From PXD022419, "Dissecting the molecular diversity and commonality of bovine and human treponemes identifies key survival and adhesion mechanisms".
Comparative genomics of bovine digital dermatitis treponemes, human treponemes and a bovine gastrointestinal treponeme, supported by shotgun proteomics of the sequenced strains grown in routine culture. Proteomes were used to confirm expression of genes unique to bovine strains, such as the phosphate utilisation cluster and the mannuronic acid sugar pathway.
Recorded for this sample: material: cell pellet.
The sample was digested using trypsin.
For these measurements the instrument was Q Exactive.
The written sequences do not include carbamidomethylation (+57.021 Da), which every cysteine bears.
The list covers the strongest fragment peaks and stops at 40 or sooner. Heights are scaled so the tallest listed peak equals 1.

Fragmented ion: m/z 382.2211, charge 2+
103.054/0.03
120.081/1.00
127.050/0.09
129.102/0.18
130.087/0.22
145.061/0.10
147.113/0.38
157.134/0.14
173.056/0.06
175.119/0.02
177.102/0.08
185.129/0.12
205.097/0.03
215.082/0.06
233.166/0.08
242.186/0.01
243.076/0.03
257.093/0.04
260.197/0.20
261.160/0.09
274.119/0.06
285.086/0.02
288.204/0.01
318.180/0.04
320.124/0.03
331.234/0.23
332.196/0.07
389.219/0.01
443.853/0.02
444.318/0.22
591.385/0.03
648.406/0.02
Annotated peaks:
147.113  y1
260.197  y2
331.234  y3
444.318  y4
591.385  y5
648.406  y6
173.056  b2
320.124  b3
129.102  y1-H2O
130.087  y1-NH3
242.186  y2-H2O
145.061  a2
157.134  internal LA-CO
177.102  internal GF-CO
185.129  internal LA
205.097  internal GF
233.166  internal FL-CO
261.160  internal FL
318.180  internal GFL
332.196  internal FLA
389.219  internal GFLA
120.081  F immonium
Peptide call: DGFLAIK, 99%
Theoretical neutral mass: 762.4276 Da
Intensity explained: 89%
Bonds covered: 6 of 6
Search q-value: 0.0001
Precursor neutral mass: 762.428 Da
Stretches of unproven order: none